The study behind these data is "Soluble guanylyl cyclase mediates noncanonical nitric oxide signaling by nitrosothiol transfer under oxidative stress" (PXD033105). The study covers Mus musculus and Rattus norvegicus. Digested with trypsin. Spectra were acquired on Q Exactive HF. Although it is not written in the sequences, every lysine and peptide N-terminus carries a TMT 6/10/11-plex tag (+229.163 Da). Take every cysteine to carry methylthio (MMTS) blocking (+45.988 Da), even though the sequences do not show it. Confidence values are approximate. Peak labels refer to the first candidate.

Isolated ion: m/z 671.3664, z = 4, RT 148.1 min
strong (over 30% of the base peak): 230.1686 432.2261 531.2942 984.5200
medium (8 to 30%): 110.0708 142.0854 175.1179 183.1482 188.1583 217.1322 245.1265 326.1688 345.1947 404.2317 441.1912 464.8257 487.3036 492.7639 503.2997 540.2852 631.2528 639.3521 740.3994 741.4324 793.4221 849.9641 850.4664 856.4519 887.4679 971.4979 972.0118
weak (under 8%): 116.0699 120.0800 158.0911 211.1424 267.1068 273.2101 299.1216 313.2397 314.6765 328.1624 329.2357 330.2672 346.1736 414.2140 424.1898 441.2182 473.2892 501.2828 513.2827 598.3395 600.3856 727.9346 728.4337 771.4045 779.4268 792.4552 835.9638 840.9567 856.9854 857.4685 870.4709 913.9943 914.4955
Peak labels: y_1 +R (175.12); y_3 +HE (441.22); y_4 +V (540.29); y_5 +V (639.35); y_6 +T (740.40); y_7 +F (887.47); y_8 +P (984.52); y_8(2+) (492.76); y_10(2+) +KL (727.93); y_11(2+) +E (792.46); y_13(2+) +DQ (913.99); b_1 +D (345.19); b_2 +S (432.23); b_3 +V (531.29); b_5 +PL (741.43); b_6 +D (856.45); b_10(2+) (793.42); b_11(2+) +L (849.96); y_1-17 (158.09); y_3-17 (424.19); b_2-18 (414.21); b_3-18 (513.28); b_11-18(2+) (840.96); a_2 (404.23); a_3 (503.30); int(PL-28) (183.15); int(PL) (211.14); int(PF-28) (217.13); int(PF) (245.13); int(HE) (267.11); int(PLD) (326.17); int(PFT-18) (328.16); int(PFT) (346.17); int(EK) (487.30); int(EKL) (600.39); imm H (110.07); imm F (120.08); whole tag (230.17); y_10(2+)+i (728.43); b_11(2+)+i (850.47); y_13(2+)+i (914.50)
Proposed peptide: DSVPLDDQEKLPFTVVHER
Confidence: confident, 99%
Modified residues: only the fixed ones
Chemical formula: C114[13C]8H194N28[15N]2O37
Calculated monoisotopic mass: 2681.4430 Da
Bonds covered: 15 of 18
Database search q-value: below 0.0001
Measured neutral mass: 2681.436 Da